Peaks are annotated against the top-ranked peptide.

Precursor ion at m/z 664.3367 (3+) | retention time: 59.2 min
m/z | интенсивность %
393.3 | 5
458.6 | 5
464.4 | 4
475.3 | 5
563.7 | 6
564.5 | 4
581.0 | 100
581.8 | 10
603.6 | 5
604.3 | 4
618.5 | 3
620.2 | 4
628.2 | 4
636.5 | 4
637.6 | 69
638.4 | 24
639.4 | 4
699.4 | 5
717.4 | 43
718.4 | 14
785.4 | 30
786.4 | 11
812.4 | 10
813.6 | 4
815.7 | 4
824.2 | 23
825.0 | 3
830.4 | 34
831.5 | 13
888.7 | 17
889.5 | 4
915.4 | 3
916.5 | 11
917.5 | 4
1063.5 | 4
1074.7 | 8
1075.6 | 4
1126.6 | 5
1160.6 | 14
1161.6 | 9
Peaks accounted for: y4 (475.3); y5 (638.4); y6 (785.4); y6++ (393.3); y7 (916.5); y8 (1063.5); y9 (1160.6); y9++ (581.0); y10++ (637.6); y13++ (824.2); y14++ (888.7); b5 (604.3); b6 (717.4); b7 (830.4); b8++ (464.4); b9 (1074.7); b10++ (603.6); b6-H2O (699.4); b7-H2O (812.4); y5 isotope (639.4); b6 isotope (718.4); y6 isotope (786.4); b7-H2O isotope (813.6); b7 isotope (831.5); y7 isotope (917.5); b9 isotope (1075.6); y9 isotope (1161.6)
Leading candidate: TLEPYILPFMFYNDVK isolated at M+1
Posterior probability: 0.85
Alternatives: something else (0.15)
Modified residues: none | Molecular formula: C97H140N18O25S | Protein match: Structural maintenance of chromosomes flexible hinge domain-containing protein 1 (SMCHD1, A6NHR9) | Organism: Homo sapiens

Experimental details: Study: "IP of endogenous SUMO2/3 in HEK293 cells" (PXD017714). Organism of origin: Homo sapiens. Conditions of this sample: strain: HEK293 Flp-In T-REx; material: cells; genotype: tetracycline-inducible BirA*-glucocorticoid receptor (wild type GR); treatment: vehicle (ethanol); time: 2 h; temperature: heat shock 43 °C; extract: SUMO2/3 immunoprecipitation. The protease used was trypsin. Data were collected with CID fragmentation on LTQ Orbitrap Elite. Low-resolution MS/MS; allow 0.5 m/z on fragment masses.